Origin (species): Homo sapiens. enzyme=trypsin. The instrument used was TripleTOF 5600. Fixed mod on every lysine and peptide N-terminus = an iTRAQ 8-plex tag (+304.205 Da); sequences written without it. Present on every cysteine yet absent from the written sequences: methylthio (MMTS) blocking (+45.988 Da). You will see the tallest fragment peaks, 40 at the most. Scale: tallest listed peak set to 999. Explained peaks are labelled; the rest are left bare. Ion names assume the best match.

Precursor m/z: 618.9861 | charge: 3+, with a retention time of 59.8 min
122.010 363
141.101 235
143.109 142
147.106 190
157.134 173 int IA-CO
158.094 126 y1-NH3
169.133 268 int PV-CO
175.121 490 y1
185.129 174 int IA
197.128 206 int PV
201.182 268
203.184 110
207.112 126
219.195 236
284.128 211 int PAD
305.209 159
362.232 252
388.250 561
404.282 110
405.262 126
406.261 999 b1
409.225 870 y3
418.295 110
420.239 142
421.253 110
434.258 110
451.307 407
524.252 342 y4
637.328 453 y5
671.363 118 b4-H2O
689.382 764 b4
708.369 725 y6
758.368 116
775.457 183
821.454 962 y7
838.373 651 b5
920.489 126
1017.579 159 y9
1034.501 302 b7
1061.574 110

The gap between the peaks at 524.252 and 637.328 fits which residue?
Delta = 113.076; match: leucine or isoleucine (L/I) (residue mass 113.084).

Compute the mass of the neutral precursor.
First m/z − 1.00728, then × 3: 1853.936 Da.

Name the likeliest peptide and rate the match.
TPADCPVIAIDSFR
Probability: 99%

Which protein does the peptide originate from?
Endoplasmic reticulum resident protein 44 (ERP44, Q9BS26), residues 314 to 327.

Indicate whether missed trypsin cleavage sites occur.
No site was missed.